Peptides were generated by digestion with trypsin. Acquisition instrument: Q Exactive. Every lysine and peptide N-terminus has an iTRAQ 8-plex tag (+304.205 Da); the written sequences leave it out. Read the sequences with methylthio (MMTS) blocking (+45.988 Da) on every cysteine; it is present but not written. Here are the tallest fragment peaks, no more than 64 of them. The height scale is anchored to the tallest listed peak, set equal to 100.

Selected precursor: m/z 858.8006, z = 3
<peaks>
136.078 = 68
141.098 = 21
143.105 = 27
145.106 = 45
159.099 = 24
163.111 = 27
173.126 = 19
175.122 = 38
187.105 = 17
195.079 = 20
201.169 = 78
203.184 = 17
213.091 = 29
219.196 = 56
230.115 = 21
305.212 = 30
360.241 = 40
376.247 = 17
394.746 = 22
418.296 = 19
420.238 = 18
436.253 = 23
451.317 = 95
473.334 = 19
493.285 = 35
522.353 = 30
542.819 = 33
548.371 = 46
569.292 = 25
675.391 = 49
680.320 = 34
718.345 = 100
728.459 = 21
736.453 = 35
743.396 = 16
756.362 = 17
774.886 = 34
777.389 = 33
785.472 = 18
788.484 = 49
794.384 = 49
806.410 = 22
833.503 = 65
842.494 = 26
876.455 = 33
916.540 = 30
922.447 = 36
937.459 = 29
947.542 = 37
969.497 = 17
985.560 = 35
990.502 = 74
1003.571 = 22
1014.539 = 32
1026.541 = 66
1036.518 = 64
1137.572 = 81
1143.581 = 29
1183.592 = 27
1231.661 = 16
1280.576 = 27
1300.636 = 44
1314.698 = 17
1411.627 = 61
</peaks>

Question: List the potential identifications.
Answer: LEDDVNFYQTVNPNVAK
ID confidence: 0.90

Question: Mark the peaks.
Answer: {"imm. Y": 136.078, "whole tag": 305.212, "b1": 418.296, "y1": 451.317, "y2": 522.353, "b4": 777.389, "b5": 876.455, "b6": 990.502, "b7": 1137.572, "b8": 1300.636}

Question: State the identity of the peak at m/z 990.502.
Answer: m/z 990.502 is identified as b6, representing the first 6 residues (LEDDVN), charge 1+.

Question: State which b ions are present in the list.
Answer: b1, b4, b5, b6, b7 and b8.

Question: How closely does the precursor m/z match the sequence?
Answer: The deviation from the calculated m/z of 858.7935 is +8.3 ppm.